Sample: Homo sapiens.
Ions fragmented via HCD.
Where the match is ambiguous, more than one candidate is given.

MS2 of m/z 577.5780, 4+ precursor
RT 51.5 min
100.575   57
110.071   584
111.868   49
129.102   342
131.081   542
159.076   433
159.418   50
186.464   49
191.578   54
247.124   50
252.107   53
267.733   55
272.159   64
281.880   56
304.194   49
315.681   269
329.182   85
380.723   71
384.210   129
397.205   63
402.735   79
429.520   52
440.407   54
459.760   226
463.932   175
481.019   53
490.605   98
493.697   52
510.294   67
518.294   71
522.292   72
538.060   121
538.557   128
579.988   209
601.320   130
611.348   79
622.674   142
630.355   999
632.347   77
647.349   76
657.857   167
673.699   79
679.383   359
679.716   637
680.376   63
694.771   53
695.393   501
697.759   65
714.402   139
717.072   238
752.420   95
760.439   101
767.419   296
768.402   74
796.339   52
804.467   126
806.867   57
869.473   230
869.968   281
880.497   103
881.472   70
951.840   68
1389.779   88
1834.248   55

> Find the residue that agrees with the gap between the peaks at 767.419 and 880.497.
The spacing of 113.078 matches leucine or isoleucine (L/I), whose residue mass is 113.084.

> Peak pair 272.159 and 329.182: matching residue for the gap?
That is a gap of 57.023, so it matches glycine (G) (residue mass 57.021).

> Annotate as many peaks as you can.
immonium H = 110.07 | a2 = 131.08 | b2 = 159.08 | int. HN = 252.11 | b3 = 272.16 | y6++ = 315.68 | b4 = 329.18 | y7++ = 384.21 | int. PADI = 397.21 | b8++ = 402.74 | b9++ = 459.76 | y13+++ = 463.93 | int. PADIL = 510.29 | y20++++ = 538.06 | y16+++ = 579.99 | b12++ = 601.32 | y11++ = 611.35 | y17+++ = 622.67 | y6 = 630.36 | b13++ = 657.86 | y19+++ = 679.38 | y19+++ iso1 = 679.72 | y13++ = 695.39 | b14++ = 714.40 | y20+++ = 717.07 | y14++ = 752.42 | y7 = 767.42 | b8 = 804.47 | y16++ = 869.47 | y16++ iso1 = 869.97 | y8 = 880.50 | y13 = 1389.78

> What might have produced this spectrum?
  SALGLKPHNPADILLHPTGVTR (99%)